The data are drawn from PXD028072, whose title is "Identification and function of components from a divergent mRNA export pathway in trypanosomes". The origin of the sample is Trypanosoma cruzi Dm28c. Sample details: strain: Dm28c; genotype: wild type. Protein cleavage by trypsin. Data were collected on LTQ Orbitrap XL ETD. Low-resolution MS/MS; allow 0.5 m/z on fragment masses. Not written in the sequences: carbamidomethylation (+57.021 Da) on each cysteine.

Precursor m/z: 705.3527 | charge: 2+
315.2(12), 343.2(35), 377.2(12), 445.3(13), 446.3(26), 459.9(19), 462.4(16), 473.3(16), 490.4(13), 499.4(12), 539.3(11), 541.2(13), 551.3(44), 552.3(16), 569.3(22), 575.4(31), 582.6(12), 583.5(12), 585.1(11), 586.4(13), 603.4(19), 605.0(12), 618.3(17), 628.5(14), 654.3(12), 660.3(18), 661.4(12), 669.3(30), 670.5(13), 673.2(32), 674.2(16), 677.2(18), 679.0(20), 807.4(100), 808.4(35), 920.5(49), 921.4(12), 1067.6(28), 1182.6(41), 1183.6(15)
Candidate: LNDFLTMELEGK
How sure: 99%
Calculated mass: 1408.6908 Da | Bonds covered: 6 of 11 | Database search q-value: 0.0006 | Observed mass: 1408.691 Da | Residues the ladder does not order: L1-N2, T6-M7, L9-K12
Annotation: 446.3: y4, 575.4: y5, 807.4: y7, 920.5: y8, 1067.6: y9, 1182.6: y10, 343.2: b3, 490.4: b4, 603.4: b5, 473.3: b4-NH3, 586.4: b5-NH3, 462.4: a4, 315.2: a3 or y3-H2O, 808.4: y7 M+1, 921.4: y8 M+1, 1183.6: y10 M+1